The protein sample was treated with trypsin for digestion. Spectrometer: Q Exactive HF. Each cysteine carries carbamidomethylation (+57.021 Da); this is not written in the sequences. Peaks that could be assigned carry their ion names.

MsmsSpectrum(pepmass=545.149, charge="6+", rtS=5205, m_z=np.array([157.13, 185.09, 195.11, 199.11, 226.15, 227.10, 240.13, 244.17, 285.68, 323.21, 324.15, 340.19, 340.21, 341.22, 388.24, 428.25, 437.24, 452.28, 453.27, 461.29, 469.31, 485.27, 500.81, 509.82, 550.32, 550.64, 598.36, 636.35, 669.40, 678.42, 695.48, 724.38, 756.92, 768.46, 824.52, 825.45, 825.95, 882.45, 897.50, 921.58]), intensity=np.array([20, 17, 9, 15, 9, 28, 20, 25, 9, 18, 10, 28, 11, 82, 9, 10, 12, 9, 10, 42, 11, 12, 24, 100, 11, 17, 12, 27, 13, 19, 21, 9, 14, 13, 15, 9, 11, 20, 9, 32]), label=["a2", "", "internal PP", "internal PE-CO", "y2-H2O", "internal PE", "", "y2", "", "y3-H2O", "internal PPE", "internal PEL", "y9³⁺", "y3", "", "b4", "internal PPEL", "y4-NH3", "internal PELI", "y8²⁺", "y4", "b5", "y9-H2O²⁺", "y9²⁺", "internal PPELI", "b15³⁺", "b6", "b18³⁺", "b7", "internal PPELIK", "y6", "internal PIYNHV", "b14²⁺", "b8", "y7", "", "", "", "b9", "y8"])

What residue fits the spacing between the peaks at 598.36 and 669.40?
Spacing 71.04 -> alanine (A), residue mass 71.04.

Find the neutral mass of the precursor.
Subtract 1.00728 from the m/z and multiply the result by 6: 3264.850 Da.

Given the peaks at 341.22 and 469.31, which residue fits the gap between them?
Observed 128.09, residue mass 128.09, matched to lysine (K).

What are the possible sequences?
ALKDGIAVEKPIYNHVTGLLDPPELIKPPK (confident, 99%)